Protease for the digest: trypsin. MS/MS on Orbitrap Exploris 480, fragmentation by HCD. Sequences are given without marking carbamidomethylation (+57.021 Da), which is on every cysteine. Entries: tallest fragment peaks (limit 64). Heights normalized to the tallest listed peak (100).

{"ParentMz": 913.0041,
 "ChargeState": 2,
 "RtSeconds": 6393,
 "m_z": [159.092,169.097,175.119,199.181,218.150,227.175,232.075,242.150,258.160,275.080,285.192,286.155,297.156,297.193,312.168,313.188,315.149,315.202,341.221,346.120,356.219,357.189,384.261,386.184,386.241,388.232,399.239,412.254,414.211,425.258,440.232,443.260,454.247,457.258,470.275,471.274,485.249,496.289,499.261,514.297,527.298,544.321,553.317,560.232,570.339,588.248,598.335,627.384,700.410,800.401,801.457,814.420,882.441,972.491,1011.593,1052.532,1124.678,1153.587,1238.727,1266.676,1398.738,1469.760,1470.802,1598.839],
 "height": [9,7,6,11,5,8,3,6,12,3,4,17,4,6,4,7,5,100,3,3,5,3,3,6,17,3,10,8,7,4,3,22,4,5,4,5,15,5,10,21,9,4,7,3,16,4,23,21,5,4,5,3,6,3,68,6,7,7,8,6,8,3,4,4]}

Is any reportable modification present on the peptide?
No.

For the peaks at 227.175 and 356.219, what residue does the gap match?
The separation is 129.044, consistent with glutamate (E) at residue mass 129.043.

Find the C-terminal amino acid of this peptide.
Arginine, i.e. R.

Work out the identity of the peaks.
y1 = 175.119, y3 = 388.232, y5 = 544.321, y7 = 700.410, y8 = 801.457, y10 = 1011.593, y11 = 1124.678, y12 = 1238.727, y13 = 1398.738, y15 = 1598.839, b2 = 227.175, b3 = 356.219, b7 = 814.420, y4-17 = 470.275, y5-17 = 527.298, a2 = 199.181, int(VVN) = 313.188, int(ACN) = 346.120

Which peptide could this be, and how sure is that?
1. ILEACNLPLTGVGVVNR - secure

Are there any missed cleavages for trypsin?
Zero.

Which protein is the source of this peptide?
Acetyl-CoA:acetoacetyl-CoA transferase, beta subunit (atoA, Q1LP86), residues 158 to 174.

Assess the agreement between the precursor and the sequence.
The calculated value is m/z 913.0037, and the resulting error is +0.5 ppm.